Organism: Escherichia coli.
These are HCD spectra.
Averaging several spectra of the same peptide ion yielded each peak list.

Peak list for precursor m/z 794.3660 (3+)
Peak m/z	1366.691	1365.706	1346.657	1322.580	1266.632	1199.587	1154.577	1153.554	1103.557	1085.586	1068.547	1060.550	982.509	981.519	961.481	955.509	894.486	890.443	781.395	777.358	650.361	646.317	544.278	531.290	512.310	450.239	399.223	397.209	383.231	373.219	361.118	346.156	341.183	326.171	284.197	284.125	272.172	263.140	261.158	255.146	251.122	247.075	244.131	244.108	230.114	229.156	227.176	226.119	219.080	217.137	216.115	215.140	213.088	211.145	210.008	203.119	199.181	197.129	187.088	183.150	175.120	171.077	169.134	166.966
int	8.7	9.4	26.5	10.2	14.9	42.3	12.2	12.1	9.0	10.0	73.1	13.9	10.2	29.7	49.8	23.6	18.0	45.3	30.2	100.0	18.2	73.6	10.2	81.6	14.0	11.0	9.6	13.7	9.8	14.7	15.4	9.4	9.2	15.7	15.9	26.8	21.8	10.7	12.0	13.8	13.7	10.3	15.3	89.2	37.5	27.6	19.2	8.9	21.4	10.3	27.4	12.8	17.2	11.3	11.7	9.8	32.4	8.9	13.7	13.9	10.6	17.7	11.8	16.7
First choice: E[Glu->pyro-Glu]GSDQHRGWFMSSLMISTAMK (90%)
Calculated mass: 2380.0762 Da | Matched intensity: 18% | Bonds covered: 8 of 20 | Protein: Isoleucine--tRNA ligase (ileS, P00956)
Interpreted peaks:
450.239,y4
650.361,y6
781.395,y7
894.486,y8
981.519,y9
1068.547,y10
1199.587,y11
1346.657,y12
982.509,y9 M+1